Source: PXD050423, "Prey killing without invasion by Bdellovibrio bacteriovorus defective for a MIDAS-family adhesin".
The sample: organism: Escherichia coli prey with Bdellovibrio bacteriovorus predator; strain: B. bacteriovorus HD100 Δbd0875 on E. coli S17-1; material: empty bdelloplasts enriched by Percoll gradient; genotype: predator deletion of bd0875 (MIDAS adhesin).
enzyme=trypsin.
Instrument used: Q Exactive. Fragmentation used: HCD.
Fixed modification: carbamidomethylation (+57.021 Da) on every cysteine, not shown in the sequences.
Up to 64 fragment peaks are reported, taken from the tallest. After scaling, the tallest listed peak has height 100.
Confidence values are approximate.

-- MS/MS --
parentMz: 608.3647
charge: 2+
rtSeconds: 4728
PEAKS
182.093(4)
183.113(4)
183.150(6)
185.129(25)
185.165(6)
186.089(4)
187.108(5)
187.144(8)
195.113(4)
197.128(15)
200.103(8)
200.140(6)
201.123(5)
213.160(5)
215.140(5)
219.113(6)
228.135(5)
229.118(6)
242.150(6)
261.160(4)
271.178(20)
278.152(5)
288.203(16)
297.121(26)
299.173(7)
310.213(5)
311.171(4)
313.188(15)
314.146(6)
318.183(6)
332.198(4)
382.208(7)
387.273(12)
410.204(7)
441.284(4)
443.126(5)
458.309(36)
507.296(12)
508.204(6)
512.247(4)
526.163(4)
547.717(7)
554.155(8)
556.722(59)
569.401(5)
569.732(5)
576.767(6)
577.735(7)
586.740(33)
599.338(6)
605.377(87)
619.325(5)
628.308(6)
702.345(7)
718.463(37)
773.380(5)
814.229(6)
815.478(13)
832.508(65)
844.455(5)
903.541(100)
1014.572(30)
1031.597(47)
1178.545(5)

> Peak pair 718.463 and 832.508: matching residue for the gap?
The gap equals 114.045 and corresponds to asparagine (N), which has a residue mass of 114.043.

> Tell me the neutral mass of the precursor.
That works out to 1214.715 Da: (m/z − 1.00728) × 2.

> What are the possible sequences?
1. ALQANLFAVLR, 0.99

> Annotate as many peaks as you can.
* 185.13 = b2
* 185.17 = int(VL-CO)
* 186.09 = int(AN)
* 200.10 = int(QA)
* 200.14 = int(NL-CO)
* 213.16 = int(VL)
* 219.11 = int(FA)
* 228.14 = int(NL)
* 242.15 = int(LQ)
* 261.16 = int(LF)
* 271.18 = y2-NH3
* 288.20 = y2
* 299.17 = int(ANL)
* 313.19 = b3
* 314.15 = int(QAN)
* 318.18 = int(FAV)
* 332.20 = int(LFA)
* 387.27 = y3
* 441.28 = y4-NH3
* 458.31 = y4
* 605.38 = y5
* 718.46 = y6
* 815.48 = y7-NH3
* 832.51 = y7
* 903.54 = y8
* 1014.57 = y9-NH3
* 1031.60 = y9